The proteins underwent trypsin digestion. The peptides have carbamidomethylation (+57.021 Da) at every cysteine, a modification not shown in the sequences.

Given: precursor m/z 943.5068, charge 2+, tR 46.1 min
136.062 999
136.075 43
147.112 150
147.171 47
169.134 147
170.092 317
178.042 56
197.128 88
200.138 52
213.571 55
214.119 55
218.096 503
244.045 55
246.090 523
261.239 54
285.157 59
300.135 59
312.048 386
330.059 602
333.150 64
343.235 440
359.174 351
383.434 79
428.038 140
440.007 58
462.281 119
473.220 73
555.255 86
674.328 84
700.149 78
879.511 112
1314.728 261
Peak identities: y(1) = 147.112, y(3) = 343.235, y(8) = 879.511, y(12) = 1314.728, b(2) = 246.090, b(3) = 359.174, b(4) = 473.220, y(4)-H2O = 462.281, b(5)-NH3 = 555.255, a(2) = 218.096, int PV-CO = 169.134, int PV = 197.128, int NV = 214.119, int NVA = 285.157
Likeliest peptide: NMINVALNHGTLQHPVK
Certainty: 0.90
PTMs: none | Monoisotopic mass: 1884.9992 Da | Precursor mass error: -0.1 ppm | Share of listed intensity explained: 48% | Cleavages seen: 7 of 16 | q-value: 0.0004 | Observed mass: 1884.999 Da